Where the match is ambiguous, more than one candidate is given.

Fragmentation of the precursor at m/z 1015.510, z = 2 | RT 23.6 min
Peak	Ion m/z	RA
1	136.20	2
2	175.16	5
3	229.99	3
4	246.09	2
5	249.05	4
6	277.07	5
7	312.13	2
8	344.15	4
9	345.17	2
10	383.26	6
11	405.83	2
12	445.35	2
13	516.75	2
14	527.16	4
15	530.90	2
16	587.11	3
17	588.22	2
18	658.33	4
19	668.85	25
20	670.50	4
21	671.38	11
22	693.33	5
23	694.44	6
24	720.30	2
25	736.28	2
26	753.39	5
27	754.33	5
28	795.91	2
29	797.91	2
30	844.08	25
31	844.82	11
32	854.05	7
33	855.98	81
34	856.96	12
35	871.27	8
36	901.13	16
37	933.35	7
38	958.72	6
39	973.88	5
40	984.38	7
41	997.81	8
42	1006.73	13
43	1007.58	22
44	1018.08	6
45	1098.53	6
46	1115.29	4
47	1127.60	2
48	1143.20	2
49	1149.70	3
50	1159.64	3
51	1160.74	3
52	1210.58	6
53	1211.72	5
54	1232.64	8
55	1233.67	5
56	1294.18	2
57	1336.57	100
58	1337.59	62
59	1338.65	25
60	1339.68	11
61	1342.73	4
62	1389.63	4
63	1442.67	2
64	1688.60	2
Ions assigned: 175.16 (y1); 246.09 (y2); 527.16 (y5); 871.27 (y8); 984.38 (y9); 1210.58 (y11); 844.08 (y15++); 901.13 (y16++); 229.99 (b2); 344.15 (b3); 933.35 (b8); 1159.64 (b10); 1006.73 (p-H2O++); 1160.74 (b10 isotope); 1211.72 (y11 isotope)
Suggested sequence: TQNPQNHLLLSQEGHSAR
Certainty: 90%
Calculated mass: 2029.0089 Da
Cleavages seen: 9 of 17
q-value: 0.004
Organism: Mus musculus
Neutral mass: 2029.005 Da

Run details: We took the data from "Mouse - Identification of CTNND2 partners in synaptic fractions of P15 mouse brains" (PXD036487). The sample material stems from Mus musculus. Conditions of this sample: strain: Swiss; material: brain synaptic membrane fraction; time: postnatal day 15. Proteolysis: trypsin. Spectra were acquired by HCD fragmentation; the instrument was Orbitrap Fusion. Low-resolution MS/MS; allow 0.5 m/z on fragment masses.